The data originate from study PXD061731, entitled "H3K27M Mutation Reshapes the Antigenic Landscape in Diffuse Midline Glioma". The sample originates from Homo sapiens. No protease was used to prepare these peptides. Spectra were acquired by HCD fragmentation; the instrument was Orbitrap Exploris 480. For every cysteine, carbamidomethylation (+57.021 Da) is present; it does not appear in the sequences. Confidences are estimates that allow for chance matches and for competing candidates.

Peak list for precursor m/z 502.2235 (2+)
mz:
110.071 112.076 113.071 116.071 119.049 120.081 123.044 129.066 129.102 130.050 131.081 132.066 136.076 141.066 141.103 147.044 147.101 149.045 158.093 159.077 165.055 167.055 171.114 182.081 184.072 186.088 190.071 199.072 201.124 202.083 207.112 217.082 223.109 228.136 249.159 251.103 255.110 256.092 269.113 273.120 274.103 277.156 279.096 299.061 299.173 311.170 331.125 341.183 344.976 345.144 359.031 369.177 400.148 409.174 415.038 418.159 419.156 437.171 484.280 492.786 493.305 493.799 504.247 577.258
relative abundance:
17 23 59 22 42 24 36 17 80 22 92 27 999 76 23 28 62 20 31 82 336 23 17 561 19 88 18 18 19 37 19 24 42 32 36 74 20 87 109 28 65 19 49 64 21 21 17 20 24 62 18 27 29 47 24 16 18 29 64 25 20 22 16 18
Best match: GTDYINASY
Conf.: 0.99
Chemical formula: C44H62N10O17 | Monoisotopic mass: 1002.4294 Da | Error: +3.0 ppm | Bonds covered: 5 of 8 | Measured neutral mass: 1002.432 Da
Assigned peaks: {"y1": 182.08, "y2": 269.11, "b2": 159.08, "b3": 274.10, "b4": 437.17, "y2-H2O": 251.10, "b2-H2O": 141.07, "b3-H2O": 256.09, "b4-H2O": 419.16, "a2": 131.08, "a4": 409.17, "internal NA-CO": 158.09, "internal NA": 186.09, "internal TD-H2O": 199.07, "internal TD": 217.08, "internal IN": 228.14, "internal YI-CO": 249.16, "internal NAS-H2O": 255.11, "internal NAS": 273.12, "internal YI": 277.16, "internal DY": 279.10, "internal INA": 299.17, "Imm-Y": 136.08}